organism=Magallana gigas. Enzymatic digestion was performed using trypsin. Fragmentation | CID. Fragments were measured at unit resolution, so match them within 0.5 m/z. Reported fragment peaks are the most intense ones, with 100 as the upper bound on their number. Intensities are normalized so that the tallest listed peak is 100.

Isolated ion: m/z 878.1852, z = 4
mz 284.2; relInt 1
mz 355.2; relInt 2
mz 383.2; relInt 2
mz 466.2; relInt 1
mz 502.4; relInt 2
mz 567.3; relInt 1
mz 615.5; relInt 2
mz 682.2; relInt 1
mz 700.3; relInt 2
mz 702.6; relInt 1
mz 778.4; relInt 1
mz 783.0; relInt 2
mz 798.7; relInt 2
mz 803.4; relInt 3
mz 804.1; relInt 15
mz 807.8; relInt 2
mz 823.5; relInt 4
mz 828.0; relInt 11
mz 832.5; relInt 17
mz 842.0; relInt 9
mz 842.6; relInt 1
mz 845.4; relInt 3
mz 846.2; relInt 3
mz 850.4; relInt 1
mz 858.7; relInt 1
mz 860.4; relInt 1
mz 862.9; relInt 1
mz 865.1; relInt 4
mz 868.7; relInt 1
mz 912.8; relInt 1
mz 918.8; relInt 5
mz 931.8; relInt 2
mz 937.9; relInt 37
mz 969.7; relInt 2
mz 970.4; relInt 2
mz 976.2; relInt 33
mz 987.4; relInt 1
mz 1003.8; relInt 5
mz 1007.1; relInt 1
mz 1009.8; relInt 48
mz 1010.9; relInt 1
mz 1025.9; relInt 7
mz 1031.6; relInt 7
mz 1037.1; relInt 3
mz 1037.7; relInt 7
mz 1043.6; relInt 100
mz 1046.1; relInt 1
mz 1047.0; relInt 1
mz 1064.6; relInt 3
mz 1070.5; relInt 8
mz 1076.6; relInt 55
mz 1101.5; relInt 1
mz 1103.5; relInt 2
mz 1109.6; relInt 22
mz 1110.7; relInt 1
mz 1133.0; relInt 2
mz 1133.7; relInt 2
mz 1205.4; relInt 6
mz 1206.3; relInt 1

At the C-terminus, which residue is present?
Arginine, written R.

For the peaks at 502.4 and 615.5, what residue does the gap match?
The gap amounts to 113.1; the matching residue is leucine or isoleucine (L/I) at residue mass 113.1.

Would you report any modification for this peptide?
Negative.

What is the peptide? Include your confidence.
IAVVTTDGETNPGGADSYTKEEGKEMTLLQAQR 0.99

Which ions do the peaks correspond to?
502.4 [y4] | 615.5 [y5] | 700.3 [b7] | 804.1 [y22+++] | 842.0 [y23+++] | 937.9 [y26+++] | 976.2 [y27+++] | 1009.8 [y28+++] | 1043.6 [y29+++] | 1076.6 [y30+++] | 1109.6 [b22-H2O++ or y31+++] | 1205.4 [y22++]

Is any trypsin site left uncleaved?
2 (after K20 and K24).

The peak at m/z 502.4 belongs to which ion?
m/z 502.4 is assigned as y4, that is, the last 4 residues (QAQR), charge 1+.